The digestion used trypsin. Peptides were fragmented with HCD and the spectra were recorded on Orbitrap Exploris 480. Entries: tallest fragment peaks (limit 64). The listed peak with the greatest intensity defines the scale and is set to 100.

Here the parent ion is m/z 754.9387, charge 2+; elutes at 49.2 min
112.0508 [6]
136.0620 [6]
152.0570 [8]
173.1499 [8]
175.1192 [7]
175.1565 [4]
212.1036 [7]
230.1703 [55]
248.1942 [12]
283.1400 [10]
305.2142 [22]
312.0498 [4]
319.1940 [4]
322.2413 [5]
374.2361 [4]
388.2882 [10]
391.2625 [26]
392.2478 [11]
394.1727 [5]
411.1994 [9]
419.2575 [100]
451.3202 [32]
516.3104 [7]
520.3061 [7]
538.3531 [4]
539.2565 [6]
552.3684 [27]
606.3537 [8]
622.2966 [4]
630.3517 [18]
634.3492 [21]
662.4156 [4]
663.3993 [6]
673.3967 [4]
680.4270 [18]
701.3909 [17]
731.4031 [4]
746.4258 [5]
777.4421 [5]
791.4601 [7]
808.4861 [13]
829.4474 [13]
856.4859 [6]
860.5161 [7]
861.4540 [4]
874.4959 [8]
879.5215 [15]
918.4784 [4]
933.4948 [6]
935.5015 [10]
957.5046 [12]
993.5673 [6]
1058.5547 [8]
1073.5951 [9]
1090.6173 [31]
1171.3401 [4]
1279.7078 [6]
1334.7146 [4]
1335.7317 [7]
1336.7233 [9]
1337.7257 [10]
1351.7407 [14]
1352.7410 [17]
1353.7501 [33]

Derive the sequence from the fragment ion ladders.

Given a precursor m/z of 754.9387 and a charge of 2+, the neutral mass equals 1507.863 Da.

With water plus a proton (19.018) as the starting point, the y ladder from the C-terminus reads:
y1 451.3202: +432.3024 = K(+304.21)
y2 552.3684: +101.0482 = T
y3 680.4270: +128.0586 = Q
y4 808.4861: +128.0591 = Q
y5 879.5215: +71.0354 = A
y6 993.5673: +114.0458 = N
y7 1090.6173: +97.0500 = P
Whole peptide (MH+) minus the last y ion: 418.25 = N with the terminal +304.21

b ladder (N-terminus first), start = proton (1.007):
b1 419.2575: +418.2502 = N with the terminal +304.21
b2 516.3104: +97.0529 = P
b3 630.3517: +114.0413 = N
b4 701.3909: +71.0392 = A
b5 829.4474: +128.0565 = Q
b6 957.5046: +128.0572 = Q
b7 1058.5547: +101.0501 = T
Delta (MH+ - H2O - last b): 432.30 = K(+304.21)

It matches (tmtpro)-NPNAQQTK(tmtpro), which is 1507.860 Da by calculation.

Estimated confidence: 99%
Fragment ions:
m/z 451.3202: y1
m/z 552.3684: y2
m/z 680.4270: y3
m/z 808.4861: y4
m/z 879.5215: y5
m/z 993.5673: y6
m/z 1090.6173: y7
m/z 419.2575: b1
m/z 516.3104: b2
m/z 630.3517: b3
m/z 701.3909: b4
m/z 829.4474: b5
m/z 957.5046: b6
m/z 1058.5547: b7
m/z 662.4156: y3-18
m/z 663.3993: y3-17
m/z 791.4601: y4-17
m/z 1073.5951: y7-17
m/z 391.2625: a1
m/z 673.3967: a4
m/z 746.4258: precursor-17^2
m/z 212.1036: int PN
m/z 283.1400: int PNA
m/z 411.1994: int PNAQ
m/z 539.2565: int PNAQQ
m/z 305.2142: cleaved tag